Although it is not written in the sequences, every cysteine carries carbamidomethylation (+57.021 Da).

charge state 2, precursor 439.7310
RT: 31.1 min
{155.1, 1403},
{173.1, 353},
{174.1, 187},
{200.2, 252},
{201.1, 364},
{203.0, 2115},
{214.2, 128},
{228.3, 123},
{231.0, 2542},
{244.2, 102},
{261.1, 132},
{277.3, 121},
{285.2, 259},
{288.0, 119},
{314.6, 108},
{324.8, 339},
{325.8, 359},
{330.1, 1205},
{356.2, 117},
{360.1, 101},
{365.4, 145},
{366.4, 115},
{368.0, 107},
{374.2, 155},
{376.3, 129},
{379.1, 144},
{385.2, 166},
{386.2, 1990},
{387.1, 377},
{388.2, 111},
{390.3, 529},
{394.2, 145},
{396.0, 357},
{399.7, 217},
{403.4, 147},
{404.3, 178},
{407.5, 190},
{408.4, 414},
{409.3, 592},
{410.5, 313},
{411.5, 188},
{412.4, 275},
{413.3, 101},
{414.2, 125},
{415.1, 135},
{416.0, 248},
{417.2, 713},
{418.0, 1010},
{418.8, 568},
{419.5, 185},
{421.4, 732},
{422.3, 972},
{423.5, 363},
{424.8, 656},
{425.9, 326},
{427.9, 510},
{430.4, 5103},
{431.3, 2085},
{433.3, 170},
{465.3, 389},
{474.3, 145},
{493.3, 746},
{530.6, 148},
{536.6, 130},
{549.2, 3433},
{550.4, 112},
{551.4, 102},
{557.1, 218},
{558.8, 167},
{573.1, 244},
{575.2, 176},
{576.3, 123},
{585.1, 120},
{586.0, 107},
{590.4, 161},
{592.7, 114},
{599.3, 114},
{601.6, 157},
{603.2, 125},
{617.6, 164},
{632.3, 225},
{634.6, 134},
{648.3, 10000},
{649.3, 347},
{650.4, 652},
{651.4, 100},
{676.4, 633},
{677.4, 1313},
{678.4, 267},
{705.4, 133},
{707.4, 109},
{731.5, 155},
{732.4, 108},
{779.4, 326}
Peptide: VMVYPNR (prob. 98%)
Formula: C39H63N11O10S
Calculated mass: 877.4480 Da
Share of listed intensity explained: 55%
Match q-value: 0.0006
Organism: Bacillus subtilis
Observed mass: 877.447 Da
Order taken from the database: P5-R7
Annotated peaks: 386.2 y3, 549.2 y4, 648.3 y5, 324.8 y5(2+), 779.4 y6, 390.3 y6(2+), 231.0 b2, 330.1 b3, 493.3 b4, 203.0 a2, 430.4 prec-H2O(2+), 387.1 y3+i, 550.4 y4+i, 649.3 y5+i

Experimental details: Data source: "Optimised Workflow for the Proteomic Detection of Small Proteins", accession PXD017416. The biological material was derived from Bacillus subtilis subsp. subtilis str. 168. The digest was prepared with trypsin. Fragmentation method: CID. MS2 resolution: low (0.5 m/z tolerance).